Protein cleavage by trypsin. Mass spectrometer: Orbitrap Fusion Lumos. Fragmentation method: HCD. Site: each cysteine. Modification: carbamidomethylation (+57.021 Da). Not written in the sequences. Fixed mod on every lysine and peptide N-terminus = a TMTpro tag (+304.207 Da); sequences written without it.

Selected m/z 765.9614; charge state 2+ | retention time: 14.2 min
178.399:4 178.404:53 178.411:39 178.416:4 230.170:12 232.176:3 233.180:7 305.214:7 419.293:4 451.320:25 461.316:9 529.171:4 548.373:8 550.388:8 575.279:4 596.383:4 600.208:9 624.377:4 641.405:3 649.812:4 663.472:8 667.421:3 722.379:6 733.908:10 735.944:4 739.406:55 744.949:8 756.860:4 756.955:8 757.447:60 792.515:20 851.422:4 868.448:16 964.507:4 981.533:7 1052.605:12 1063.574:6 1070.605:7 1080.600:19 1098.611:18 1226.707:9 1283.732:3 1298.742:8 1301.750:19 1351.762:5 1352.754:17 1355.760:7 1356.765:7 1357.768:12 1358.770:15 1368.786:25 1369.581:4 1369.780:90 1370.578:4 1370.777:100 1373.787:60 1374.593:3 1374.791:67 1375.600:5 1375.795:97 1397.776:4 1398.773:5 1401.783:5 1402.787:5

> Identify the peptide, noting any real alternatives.
RYDEIVK
Estimated confidence: 99%

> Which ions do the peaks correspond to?
mz,ion
757.447,p-NH3++
739.406,b3
451.320,y1
792.515,y4
1080.600,b6
868.448,b4
1052.605,a6
461.316,b1
550.388,y2
663.472,y3
756.955,p-H2O++
1070.605,y6
981.533,b5
305.214,intact tag
722.379,b3-NH3
1063.574,b6-NH3
964.507,b5-NH3
851.422,b4-NH3
624.377,b2
596.383,a2